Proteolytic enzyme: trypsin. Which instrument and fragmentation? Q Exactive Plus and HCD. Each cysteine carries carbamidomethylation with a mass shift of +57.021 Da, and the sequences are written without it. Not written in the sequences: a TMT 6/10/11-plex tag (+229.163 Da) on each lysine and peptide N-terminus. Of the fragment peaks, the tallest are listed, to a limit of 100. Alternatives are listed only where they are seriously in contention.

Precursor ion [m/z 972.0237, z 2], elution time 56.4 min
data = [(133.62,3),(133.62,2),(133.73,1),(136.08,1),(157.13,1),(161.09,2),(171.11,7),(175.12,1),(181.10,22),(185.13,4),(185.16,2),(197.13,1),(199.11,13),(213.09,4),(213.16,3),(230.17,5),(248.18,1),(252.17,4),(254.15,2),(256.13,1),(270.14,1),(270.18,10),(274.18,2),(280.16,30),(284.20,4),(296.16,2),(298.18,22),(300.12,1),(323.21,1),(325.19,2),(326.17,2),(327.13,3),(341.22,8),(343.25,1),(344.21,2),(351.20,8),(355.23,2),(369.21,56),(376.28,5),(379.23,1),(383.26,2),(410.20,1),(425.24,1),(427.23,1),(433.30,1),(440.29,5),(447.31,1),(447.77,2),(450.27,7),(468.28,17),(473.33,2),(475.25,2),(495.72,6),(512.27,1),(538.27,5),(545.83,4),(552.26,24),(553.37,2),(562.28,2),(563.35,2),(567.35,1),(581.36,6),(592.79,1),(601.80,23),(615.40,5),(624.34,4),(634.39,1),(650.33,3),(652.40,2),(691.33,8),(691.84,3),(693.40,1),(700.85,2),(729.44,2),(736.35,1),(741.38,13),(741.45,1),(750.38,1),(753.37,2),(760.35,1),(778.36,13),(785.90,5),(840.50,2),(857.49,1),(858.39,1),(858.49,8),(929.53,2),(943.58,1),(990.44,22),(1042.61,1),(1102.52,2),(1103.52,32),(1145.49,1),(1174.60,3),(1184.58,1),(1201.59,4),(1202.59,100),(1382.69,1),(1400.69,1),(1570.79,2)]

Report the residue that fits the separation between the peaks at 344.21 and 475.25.
The residue mass of methionine (M) is 131.04, which matches the gap of 131.04.

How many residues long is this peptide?
Its length is 17 residues.

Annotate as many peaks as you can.
y2	161.09
y3	274.18
y8	741.45
b1	344.21
b2	475.25
b3	562.28
b4	691.33
b5	778.36
b7	990.44
b8	1103.52
b9	1202.59
b11	1400.69
b13	1570.79
y4-18	355.23
b5-18	760.35
b6-17	858.39
b9-18	1184.58
b11-18	1382.69
a9	1174.60
int. VAV	270.18
int. VPT-18	280.16
int. AVL	284.20
int. VPT	298.18
int. SPD	300.12
int. PDI	326.17
int. PTVA	369.21
int. VAVL	383.26
int. PDIV	425.24
int. PTVAV	468.28
int. PTVAVL	581.36
intact tag	230.17

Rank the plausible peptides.
NMSESPDIVPTVAVLAA [firm, 99%]

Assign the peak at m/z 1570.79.
m/z 1570.79 is labelled b13, which refers to the first 13 residues (NMSESPDIVPTVA), charge 1+.

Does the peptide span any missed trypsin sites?
None.

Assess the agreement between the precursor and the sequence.
Taking 972.0215 as the calculated m/z, the error equals +2.3 ppm.